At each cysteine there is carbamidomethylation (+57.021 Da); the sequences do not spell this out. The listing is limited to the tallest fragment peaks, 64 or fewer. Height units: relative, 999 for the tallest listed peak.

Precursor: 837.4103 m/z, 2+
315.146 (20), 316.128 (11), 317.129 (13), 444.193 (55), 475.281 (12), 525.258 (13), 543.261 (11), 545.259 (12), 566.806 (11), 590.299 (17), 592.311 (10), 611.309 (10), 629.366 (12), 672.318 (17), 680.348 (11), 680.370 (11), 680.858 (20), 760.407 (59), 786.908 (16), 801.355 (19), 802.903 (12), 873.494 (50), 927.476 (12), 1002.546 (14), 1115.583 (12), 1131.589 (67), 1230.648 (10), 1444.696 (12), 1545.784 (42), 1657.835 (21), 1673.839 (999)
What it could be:
1) AGWEVEELGIDKDGR, 99%
Modifications: none | Elemental formula: C72H112N20O26 | Mass error: +0.2 ppm | Observed mass: 1672.806 Da
Fragment assignments: {"1673.839": "prec", "1131.589": "y_10", "760.407": "y_7", "444.193": "b_4", "873.494": "y_8", "1545.784": "y_13", "315.146": "b_3", "801.355": "b_7", "590.299": "y_5", "672.318": "b_6", "1002.546": "y_9", "525.258": "b_5-H2O", "543.261": "b_5", "680.348": "y_12^2", "1230.648": "y_11"}

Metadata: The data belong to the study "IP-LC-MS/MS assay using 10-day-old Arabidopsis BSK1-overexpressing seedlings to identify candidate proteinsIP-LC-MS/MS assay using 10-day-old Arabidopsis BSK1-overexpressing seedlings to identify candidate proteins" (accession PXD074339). Organism of origin: Arabidopsis thaliana. Conditions of this sample: material: seedlings; time: 10 days; extract: anti-GFP immunoprecipitation. Protease used: trypsin. The fragmentation method was CID, and the measurements were made on timsTOF Pro.